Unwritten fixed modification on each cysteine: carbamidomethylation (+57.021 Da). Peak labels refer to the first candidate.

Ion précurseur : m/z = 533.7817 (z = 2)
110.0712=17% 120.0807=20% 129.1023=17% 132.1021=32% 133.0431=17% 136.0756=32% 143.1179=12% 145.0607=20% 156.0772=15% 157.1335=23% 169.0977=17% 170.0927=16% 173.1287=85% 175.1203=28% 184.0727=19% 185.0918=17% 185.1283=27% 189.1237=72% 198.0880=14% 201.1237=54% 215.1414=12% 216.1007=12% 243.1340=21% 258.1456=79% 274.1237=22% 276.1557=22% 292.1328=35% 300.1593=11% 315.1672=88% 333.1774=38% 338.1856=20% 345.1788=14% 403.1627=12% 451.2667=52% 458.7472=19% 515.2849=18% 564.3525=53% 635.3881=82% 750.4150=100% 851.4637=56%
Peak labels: 175.1203 = y1 +R; 338.1856 = y2 +Y; 451.2667 = y3 +L; 564.3525 = y4 +I; 635.3881 = y5 +A; 750.4150 = y6 +D; 851.4637 = y7 +T; 216.1007 = b3 +GGT; 198.0880 = b3-18; 136.0756 = imm. Y
Likeliest peptide: GGTTDAILYR
Conf.: 0.99
Other possibilities: none in contention
Mods: none; Calculated mass: 1065.5455 Da; Mass error: +3.2 ppm; Matched intensity: 34%; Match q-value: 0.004; Precursor neutral mass: 1065.549 Da

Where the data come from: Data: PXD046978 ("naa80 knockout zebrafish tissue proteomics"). Sample origin: Danio rerio. Recorded for this sample: material: gut; genotype: wild type. The peptides result from digestion with trypsin. How were the spectra acquired? On Orbitrap Exploris 480, using HCD.